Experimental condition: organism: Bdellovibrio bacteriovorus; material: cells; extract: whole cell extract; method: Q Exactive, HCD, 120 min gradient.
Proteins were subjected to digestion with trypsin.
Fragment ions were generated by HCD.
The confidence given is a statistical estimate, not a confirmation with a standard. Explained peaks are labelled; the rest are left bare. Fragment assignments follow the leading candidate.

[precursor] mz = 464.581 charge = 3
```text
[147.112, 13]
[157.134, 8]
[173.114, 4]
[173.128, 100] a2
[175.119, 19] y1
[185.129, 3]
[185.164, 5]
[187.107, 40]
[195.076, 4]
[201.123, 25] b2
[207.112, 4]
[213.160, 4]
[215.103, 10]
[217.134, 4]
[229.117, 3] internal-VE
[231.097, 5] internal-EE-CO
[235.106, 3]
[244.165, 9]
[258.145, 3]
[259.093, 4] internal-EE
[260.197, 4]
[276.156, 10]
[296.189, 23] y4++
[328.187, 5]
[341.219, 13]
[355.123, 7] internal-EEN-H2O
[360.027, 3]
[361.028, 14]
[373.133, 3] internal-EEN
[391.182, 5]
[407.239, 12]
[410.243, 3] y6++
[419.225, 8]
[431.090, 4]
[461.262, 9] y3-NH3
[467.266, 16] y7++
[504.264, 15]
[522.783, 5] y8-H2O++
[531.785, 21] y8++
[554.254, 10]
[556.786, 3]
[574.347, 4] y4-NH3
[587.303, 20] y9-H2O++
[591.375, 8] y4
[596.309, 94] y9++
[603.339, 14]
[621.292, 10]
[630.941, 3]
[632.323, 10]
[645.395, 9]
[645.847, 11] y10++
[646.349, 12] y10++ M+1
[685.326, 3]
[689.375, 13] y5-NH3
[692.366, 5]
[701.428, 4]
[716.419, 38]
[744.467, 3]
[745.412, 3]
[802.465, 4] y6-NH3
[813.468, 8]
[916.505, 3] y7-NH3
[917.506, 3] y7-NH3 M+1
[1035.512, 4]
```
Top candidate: TVEENLDLFRR
Probability: 99%
Not ruled out: none
Formula: C60H98N18O20; Calculated monoisotopic mass: 1390.7205 Da; Matched intensity: 56%; Backbone bonds with an ion: 7 of 10; From protein: Glutamine--tRNA ligase (glnS, Q6MN89); Position in protein: 159-169; Observed mass: 1390.721 Da; Residues the ladder does not order: L6-D7, L8-R10